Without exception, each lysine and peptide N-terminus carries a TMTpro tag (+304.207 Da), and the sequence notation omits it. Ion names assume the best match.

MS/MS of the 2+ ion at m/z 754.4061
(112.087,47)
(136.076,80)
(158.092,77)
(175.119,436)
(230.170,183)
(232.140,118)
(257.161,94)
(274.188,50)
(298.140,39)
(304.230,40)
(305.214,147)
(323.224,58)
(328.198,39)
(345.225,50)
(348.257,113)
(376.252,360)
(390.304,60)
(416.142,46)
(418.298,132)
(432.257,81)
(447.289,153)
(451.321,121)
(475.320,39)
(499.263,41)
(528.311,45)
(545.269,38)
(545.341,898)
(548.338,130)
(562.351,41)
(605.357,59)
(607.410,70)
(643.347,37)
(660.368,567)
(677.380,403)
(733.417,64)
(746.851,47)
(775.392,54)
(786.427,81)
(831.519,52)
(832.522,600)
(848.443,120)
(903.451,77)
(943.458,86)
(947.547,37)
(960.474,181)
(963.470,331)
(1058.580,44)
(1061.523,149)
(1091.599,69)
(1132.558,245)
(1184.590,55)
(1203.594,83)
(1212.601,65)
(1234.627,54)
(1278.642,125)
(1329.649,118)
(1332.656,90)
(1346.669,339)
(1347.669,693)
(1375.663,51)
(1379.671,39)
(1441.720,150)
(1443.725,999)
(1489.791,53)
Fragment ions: 175.119 [y1+], 274.188 [y2+], 345.225 [y3+], 432.257 [y4+], 545.341 [y5+], 660.368 [y6+], 775.392 [y7+], 903.451 [y9+], 960.474 [y10+], 1061.523 [y11+], 1132.558 [y12+], 376.252 [b1+], 447.289 [b2+], 548.338 [b3+], 605.357 [b4+], 733.417 [b6+], 848.443 [b7+], 963.470 [b8+], 1234.627 [b11+], 158.092 [y1-NH3+], 257.161 [y2-NH3+], 328.198 [y3-NH3+], 528.311 [y5-NH3+], 643.347 [y6-NH3+], 348.257 [a1+], 112.087 [imm. R-NH3], 305.214 [tag ion]
Best match: AATGGADDLSAVR
Estimated confidence: 99%
Close rivals: none found
Formula: C56[13C]7H107N17[15N]2O23
Calculated monoisotopic mass: 1506.7963 Da
Mass error: +0.9 ppm
Taxon: Mus musculus
Precursor neutral mass: 1506.798 Da
Order not fixed by the main ion series: G5-A6

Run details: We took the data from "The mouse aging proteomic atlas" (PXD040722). The biological material was derived from Mus musculus. The sample: strain: C57BL/6J; genotype: wild type; mixed in run: ages 6, 15, 24 and 30 months. Digested with trypsin. The spectra were recorded on Orbitrap Fusion Lumos.